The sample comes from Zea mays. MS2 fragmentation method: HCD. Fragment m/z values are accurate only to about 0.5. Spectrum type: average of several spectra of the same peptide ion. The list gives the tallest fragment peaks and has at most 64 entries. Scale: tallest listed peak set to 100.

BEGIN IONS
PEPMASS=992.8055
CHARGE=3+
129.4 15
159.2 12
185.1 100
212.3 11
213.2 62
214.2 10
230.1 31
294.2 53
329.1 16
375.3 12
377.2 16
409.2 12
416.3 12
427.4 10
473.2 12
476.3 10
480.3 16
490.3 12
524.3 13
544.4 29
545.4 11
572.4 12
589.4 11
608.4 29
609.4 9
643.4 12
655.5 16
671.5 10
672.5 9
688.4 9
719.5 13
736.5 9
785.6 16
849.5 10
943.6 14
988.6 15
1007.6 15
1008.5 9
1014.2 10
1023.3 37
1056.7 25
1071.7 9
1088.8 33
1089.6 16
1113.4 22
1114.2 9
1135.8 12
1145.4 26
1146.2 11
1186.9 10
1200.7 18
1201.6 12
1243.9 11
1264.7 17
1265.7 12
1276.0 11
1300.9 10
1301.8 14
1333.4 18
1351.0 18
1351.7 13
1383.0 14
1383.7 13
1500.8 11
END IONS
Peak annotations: y2 at 294.2, y3 at 409.2, y4 at 480.3, y6 at 608.4, y7 at 736.5, y8 at 849.5, y10 at 1007.6, y12 at 1264.7, y14 at 1500.8, y18++ at 1023.3, y19++ at 1088.8, y20++ at 1145.4, y24++ at 1383.0, b2 at 213.2, b4 at 427.4, b6 at 688.4, b5-NH3 at 524.3, a2 at 185.1, b17++ or y18-H2O++ at 1014.2, y22++ or b23-H2O++ at 1276.0, y23++ or b24-H2O++ at 1333.4, Imm-W at 159.2, y6 isotope at 609.4, y10 isotope at 1008.5, y12 isotope at 1265.7
Possible sequences:
- LVVDNFLMGWWDHVEQGTLQGAADM(ox)K, confident
Mods: oxidation on M25
Intensity explained: 51%
Cleavages seen: 14 of 25